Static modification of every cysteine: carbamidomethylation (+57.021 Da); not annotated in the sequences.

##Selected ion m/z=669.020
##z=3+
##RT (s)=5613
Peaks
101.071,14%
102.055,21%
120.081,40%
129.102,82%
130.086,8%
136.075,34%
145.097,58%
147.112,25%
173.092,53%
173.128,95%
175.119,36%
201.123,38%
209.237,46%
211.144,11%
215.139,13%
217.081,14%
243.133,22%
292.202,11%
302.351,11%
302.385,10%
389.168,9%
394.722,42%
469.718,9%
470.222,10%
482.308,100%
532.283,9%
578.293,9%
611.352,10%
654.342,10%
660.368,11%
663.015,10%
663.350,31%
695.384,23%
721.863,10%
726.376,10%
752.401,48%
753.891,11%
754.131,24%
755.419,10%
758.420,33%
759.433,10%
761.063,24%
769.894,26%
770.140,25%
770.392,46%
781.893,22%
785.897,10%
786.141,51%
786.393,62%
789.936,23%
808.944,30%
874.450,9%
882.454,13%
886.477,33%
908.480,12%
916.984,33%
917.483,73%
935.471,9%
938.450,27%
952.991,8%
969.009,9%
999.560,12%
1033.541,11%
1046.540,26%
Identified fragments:
y4 482.308
a2 145.097
b2 173.092
y12++ 752.401
Imm-F 120.081
y1 175.119
y6 758.420
y15++ 916.984
y7 886.477
prec-NH3+++ 663.350
y13++ 808.944
y11++ 695.384
Imm-E 102.055
Imm-Q 101.071
y8 999.560
y5 611.352
prec-H2O+++ 663.015
b4 389.168
Best match: TASEINFDKLQFEPPLR
P(correct): 0.99
Modified residues: none
Molecular formula: C91H141N23O28
Explained intensity: 35%
Bonds covered: 10 of 16

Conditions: Taxonomy: Homo sapiens. Recorded for this sample: material: cultured breast cancer cells. Digestion of the proteins employed trypsin. The method of fragmentation was HCD.